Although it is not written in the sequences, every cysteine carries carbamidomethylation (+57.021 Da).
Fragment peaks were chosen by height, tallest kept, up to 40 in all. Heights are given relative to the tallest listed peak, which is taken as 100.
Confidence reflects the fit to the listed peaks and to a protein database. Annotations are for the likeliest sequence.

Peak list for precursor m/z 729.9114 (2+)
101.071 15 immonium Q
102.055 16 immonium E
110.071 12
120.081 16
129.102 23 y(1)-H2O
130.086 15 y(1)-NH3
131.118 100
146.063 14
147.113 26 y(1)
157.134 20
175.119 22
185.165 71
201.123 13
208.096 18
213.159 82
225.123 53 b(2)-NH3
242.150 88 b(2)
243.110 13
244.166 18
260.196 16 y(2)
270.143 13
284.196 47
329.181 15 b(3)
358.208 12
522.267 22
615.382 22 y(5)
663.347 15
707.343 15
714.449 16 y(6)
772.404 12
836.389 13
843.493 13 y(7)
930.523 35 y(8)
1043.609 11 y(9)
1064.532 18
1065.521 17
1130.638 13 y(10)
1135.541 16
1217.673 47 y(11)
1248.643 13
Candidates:
1. LQSSLSEVNQIIK, probability 0.99
Mods: none
Molecular formula: C63H111N17O22
Calculated monoisotopic mass: 1457.8090 Da
Precursor error: -0.5 ppm
Matched intensity: 41%
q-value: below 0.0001
From protein: phosphoglucomutase (alpha-D-glucose-1,6-bisphosphate-dependent) (LOC100802789, I1K5M9)
Organism: Glycine max
Stretches of unproven order: L1-Q2, N9-I11
Likely also present: LVAISNSISFANPK (2+, m/z 730.91): b(2) (213.159), y(2) (244.166), b(3) (284.196), y(3) (358.208), y(6) (663.347), y(10) (1064.532)

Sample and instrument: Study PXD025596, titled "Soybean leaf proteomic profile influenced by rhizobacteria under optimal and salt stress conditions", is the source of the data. Sample source (organism): Glycine max. Experimental condition: material: leaf; setting: growth chamber, vermiculite; time: 28 days after planting. The proteins were cleaved with trypsin. Which instrument? Q Exactive HF.